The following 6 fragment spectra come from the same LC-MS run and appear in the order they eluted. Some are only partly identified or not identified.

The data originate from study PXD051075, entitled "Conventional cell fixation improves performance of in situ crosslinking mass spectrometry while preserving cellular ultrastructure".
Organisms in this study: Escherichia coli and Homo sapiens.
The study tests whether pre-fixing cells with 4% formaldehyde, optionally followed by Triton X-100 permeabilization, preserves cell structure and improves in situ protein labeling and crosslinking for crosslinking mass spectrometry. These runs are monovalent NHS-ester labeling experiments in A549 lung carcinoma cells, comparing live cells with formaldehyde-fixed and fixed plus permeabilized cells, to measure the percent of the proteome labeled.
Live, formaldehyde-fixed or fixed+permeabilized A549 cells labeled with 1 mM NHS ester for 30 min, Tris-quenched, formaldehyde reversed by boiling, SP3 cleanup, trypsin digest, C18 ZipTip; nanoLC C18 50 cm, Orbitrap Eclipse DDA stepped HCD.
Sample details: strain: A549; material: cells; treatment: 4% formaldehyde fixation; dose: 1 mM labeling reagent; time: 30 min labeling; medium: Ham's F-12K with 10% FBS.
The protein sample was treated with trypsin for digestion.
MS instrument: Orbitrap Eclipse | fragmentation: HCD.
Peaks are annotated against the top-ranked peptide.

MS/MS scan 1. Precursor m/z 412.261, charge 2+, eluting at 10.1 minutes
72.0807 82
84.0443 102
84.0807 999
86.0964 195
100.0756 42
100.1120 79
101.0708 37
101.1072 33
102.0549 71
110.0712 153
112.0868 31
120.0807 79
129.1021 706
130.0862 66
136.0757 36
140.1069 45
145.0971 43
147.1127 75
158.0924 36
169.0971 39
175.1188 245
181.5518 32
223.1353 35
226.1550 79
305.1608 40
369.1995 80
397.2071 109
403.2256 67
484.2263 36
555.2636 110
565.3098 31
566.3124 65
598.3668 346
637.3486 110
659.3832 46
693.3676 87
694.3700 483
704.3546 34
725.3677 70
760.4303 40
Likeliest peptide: no reliable match

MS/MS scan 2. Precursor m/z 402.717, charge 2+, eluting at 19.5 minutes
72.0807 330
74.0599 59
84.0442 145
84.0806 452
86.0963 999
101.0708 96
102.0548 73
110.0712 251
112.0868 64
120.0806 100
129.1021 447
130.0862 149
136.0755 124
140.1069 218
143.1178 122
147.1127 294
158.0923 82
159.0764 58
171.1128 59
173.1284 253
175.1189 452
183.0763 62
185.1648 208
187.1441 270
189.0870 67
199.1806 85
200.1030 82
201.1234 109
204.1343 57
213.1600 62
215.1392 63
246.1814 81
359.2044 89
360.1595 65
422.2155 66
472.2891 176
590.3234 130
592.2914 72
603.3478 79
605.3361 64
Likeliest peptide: no reliable match

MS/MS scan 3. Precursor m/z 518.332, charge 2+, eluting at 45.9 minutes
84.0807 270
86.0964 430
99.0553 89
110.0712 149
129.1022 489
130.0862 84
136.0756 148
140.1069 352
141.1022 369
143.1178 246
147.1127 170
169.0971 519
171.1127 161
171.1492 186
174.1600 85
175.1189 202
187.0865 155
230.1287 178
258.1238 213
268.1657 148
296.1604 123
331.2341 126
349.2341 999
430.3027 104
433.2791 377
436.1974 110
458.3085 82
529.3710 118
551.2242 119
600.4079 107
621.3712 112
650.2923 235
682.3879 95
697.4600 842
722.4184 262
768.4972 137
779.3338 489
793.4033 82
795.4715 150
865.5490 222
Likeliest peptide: no reliable match

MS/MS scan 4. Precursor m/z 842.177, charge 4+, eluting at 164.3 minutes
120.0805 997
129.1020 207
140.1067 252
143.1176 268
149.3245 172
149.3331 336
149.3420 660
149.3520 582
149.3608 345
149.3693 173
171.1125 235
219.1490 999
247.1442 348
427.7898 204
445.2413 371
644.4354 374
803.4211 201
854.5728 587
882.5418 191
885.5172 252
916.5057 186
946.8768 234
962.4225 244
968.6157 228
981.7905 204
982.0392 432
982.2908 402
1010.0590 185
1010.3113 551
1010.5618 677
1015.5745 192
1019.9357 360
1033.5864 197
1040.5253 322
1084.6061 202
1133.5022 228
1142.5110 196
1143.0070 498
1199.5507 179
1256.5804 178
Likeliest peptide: no confident match

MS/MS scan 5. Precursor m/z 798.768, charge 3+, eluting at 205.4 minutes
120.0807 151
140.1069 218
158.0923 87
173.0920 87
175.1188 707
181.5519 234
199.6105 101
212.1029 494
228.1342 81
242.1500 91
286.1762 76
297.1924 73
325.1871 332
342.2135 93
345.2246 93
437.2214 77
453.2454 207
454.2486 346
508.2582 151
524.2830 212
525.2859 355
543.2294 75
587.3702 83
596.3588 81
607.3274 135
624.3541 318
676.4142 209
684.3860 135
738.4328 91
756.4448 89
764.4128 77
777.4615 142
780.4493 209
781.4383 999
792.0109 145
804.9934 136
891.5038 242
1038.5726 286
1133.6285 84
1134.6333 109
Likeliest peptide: not identified

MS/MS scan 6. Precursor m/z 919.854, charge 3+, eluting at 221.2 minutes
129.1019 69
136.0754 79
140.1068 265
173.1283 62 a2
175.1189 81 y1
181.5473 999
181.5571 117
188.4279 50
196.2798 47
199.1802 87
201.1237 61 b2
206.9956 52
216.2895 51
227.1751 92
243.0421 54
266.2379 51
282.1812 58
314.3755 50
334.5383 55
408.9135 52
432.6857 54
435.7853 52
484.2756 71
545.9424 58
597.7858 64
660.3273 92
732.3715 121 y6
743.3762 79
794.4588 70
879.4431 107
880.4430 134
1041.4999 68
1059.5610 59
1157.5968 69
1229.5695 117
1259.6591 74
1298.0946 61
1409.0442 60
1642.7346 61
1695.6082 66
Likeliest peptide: SLSLPILRPAGTGPPALERVDAQSRR
Confidence: weak